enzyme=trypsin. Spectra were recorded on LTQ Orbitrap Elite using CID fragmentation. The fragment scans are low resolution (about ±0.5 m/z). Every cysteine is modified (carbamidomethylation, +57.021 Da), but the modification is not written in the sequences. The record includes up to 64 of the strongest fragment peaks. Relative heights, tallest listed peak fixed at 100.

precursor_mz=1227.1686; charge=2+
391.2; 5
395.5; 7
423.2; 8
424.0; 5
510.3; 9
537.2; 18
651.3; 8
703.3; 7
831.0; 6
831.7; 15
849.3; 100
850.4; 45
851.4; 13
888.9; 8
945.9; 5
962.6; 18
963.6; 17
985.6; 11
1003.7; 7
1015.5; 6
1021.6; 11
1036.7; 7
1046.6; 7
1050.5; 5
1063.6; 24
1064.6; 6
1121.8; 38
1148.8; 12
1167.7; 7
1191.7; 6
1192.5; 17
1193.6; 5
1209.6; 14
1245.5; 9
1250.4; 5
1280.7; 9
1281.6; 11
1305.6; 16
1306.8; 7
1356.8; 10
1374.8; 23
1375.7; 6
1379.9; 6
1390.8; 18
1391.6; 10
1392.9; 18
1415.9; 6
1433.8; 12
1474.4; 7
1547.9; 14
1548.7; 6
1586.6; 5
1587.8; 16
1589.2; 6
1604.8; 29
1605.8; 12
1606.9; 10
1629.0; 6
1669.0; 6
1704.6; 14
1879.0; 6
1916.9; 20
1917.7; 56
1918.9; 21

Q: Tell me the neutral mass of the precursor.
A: Taking the proton mass 1.00728 off the m/z and then multiplying by 2 gives 2452.323 Da.

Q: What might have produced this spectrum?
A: VIPLNPDGTLQLETLPTLFDEK (99%)

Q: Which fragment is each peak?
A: y3 391.2; b4 423.2; b5 537.2; y5 651.3; y7 849.3; y7 iso1 850.4; y8 962.6; b10-NH3 1003.7; y9-NH3 1046.6; y9 1063.6; y9 iso1 1064.6; b11 1148.8; y10 1192.5; y10 iso1 1193.6; y11 1305.6; y11 iso1 1306.8; b13 1390.8; b13 iso1 1391.6; y12 1433.8; b15-H2O 1586.6; b15-NH3 1587.8; b15 1604.8; b15 iso1 1605.8; y15 1704.6; y17 1916.9

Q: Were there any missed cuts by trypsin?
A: The peptide contains none.